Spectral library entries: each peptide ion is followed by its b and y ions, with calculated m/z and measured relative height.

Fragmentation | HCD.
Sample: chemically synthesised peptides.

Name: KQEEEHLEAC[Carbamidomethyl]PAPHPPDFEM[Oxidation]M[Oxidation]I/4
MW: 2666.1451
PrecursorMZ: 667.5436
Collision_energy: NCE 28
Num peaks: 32
132.102 177 y1
257.161 38 b2
261.121 162 b6+++
279.137 458 y2
391.177 325 b6++
418.852 40 b10+++
426.173 110 y3
447.719 139 b7++
451.203 47 b11+++
512.241 417 b8++
515.246 48 b4
547.759 412 b9++
552.919 167 b14+++
627.775 949 b10++
644.289 110 b5
655.964 412 b17+++
704.986 665 b18+++
711.820 234 b12++
748.000 999 b19+++
760.346 100 b13++
781.348 249 b6
797.012 511 b20+++
828.875 354 b14++
877.402 81 b15++
894.432 108 b7
1023.474 56 b8
1056.976 43 b18++
1094.511 99 b9
1121.497 216 b19++
1195.015 55 b20++
1254.542 61 b10
1422.632 43 b12

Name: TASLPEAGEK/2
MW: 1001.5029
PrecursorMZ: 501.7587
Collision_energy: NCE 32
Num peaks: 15
147.113 25 y1
173.092 402 b2
260.124 191 b3
276.155 12 y2
315.658 144 y6++
333.177 77 y3
372.200 13 y7++
373.208 6 b4
404.214 183 y4
470.261 1 b5
533.257 38 y5
630.309 999 y6
743.393 97 y7
830.425 517 y8
901.463 44 y9

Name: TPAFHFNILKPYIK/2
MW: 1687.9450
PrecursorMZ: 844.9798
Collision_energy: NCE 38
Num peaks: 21
147.113 344 y1
199.108 313 b2
260.197 416 y2
270.145 499 b3
417.213 150 b4
423.260 169 y3
520.313 999 y4
554.272 144 b5
633.853 32 b11++
636.877 79 y10++
648.408 190 y5
701.341 119 b6
761.492 61 y6
794.456 39 y13++
815.383 282 b7
928.468 291 b8
988.619 47 y8
1041.552 167 b9
1135.687 133 y9
1169.647 48 b10
1272.746 111 y10

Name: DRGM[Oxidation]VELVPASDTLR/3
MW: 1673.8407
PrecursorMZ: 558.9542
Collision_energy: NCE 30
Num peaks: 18
175.119 35 y1
288.134 6 b5++
352.655 90 b6++
380.203 514 y7++
389.251 61 y3
409.197 77 b7++
429.738 7 y8++
476.192 33 b4
504.278 20 y4
575.261 67 b5
591.310 158 y5
662.347 151 y6
704.303 277 b6
759.400 999 y7
817.387 469 b7
858.468 27 y8
916.456 236 b8
971.552 7 y9

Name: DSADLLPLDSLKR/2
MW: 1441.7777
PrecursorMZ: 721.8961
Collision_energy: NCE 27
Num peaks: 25
175.119 26 y1
203.066 38 b2
274.103 40 b3
303.214 8 y2
366.224 1 y6++
389.130 214 b4
414.751 60 y7++
416.298 4 y3
471.293 32 y8++
502.214 302 b5
503.330 54 y4
527.835 35 y9++
585.348 32 y10++
615.298 140 b6
618.357 23 y5
620.867 31 y11++
664.383 36 y12++
712.351 5 b7
731.441 20 y6
825.435 2 b8
828.494 999 y7
940.462 3 b9
941.578 168 y8
1054.662 43 y9
1169.689 32 y10

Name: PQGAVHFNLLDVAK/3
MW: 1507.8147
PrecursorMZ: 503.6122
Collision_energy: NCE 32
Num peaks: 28
147.113 999 y1
159.113 51 y3++
218.150 579 y2
226.119 546 b2
283.140 84 b3
295.656 529 b6++
317.218 490 y3
354.177 217 b4
369.190 88 b7++
426.212 348 b8++
432.245 236 y4
453.246 416 b5
482.754 378 b9++
528.795 402 y9++
539.296 157 b10++
545.329 293 y5
578.330 135 y10++
590.305 342 b6
596.809 927 b11++
642.359 617 y12++
658.413 199 y6
706.388 160 y13++
772.456 539 y7
919.525 509 y8
964.500 89 b9
1056.584 215 y9
1155.652 67 y10
1192.611 111 b11

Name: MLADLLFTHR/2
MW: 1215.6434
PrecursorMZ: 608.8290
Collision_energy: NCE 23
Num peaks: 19
175.119 147 y1
245.132 466 b2
312.178 135 y2
316.169 145 b3
413.226 275 y3
431.196 267 b4
451.248 39 y7++
486.767 579 y8++
543.309 354 y9++
544.280 213 b5
560.294 588 y4
657.364 170 b6
673.378 487 y5
786.462 261 y6
804.432 57 b7
901.489 340 y7
972.526 999 y8
1042.539 45 b9
1085.610 46 y9

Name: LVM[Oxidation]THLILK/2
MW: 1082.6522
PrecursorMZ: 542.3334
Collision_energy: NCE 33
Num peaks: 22
147.113 829 y1
213.160 703 b2
260.197 618 y2
299.655 29 b5++
312.216 46 y5++
356.197 87 b6++
360.195 188 b3
362.739 31 y6++
373.281 230 y3
412.739 19 b7++
436.257 525 y7++
461.243 33 b4
485.791 658 y8++
486.365 309 y4
598.302 390 b5
623.424 343 y5
711.386 619 b6
724.472 667 y6
824.470 411 b7
871.507 999 y7
937.554 94 b8
970.575 140 y8

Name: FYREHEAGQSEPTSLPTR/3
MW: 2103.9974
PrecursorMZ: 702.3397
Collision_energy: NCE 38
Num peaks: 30
175.119 107 y1
276.167 16 y2
311.139 18 b2
367.174 198 b5++
373.219 281 y3
386.222 68 y7++
431.696 334 b6++
467.214 229 b7++
486.303 80 y4
495.725 186 b8++
559.754 161 b9++
573.336 248 y5
596.283 72 b4
603.270 55 b10++
667.792 23 b11++
674.383 261 y6
716.318 27 b12++
733.342 239 b5
771.436 999 y7
862.384 169 b6
897.940 9 y16++
900.479 76 y8
933.421 82 b7
987.511 175 y9
990.443 142 b8
1115.569 15 y10
1118.501 42 b9
1172.591 50 y11
1243.628 21 y12
1334.576 39 b11

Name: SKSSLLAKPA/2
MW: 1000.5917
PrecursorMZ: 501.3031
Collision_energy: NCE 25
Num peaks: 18
187.108 999 y2
216.134 474 b2
303.166 79 b3
315.203 141 y3
386.240 115 y4
390.198 33 b4
393.740 4 y8++
408.253 10 b8++
456.779 94 b9++
457.787 73 y9++
499.324 138 y5
503.282 111 b5
612.408 59 y6
616.366 131 b6
687.404 207 b7
699.440 100 y7
786.472 469 y8
815.499 391 b8